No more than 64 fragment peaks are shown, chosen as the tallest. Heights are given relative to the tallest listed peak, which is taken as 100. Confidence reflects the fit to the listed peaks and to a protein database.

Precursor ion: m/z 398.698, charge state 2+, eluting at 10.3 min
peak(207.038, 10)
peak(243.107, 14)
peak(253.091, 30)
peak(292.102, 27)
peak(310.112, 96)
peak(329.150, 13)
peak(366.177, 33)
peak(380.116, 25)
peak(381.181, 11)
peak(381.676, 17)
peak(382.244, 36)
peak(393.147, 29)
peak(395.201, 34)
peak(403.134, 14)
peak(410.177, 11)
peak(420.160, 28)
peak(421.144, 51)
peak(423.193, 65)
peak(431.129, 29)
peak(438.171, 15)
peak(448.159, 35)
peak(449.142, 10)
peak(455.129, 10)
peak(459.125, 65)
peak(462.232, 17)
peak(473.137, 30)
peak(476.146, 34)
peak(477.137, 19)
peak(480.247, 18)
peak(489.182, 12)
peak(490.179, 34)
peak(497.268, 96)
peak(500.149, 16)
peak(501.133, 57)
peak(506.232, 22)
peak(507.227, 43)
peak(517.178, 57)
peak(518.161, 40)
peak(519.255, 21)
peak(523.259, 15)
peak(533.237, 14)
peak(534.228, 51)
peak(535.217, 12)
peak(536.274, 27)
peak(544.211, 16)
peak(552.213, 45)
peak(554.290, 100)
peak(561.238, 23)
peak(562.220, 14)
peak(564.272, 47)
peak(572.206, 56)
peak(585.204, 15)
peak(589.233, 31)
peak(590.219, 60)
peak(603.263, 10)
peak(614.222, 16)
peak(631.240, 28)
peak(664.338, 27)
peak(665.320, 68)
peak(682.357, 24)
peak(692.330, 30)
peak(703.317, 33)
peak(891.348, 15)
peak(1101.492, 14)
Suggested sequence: NQGDHLL
ID confidence: near certain, 99%
PTMs: none | Formula: C33H53N11O12 | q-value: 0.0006 | Cleavage: one end was not made by the enzyme
Interpreted peaks: 382.244 -> y3, 497.268 -> y4, 554.290 -> y5, 243.107 -> b2, 552.213 -> b5, 536.274 -> y5-H2O, 664.338 -> y6-H2O, 665.320 -> y6-NH3, 310.112 -> internal GDH, 366.177 -> internal DHL, 423.193 -> internal GDHL, 438.171 -> internal QGDH

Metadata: Proteins were digested with trypsin. Which instrument? timsTOF Pro.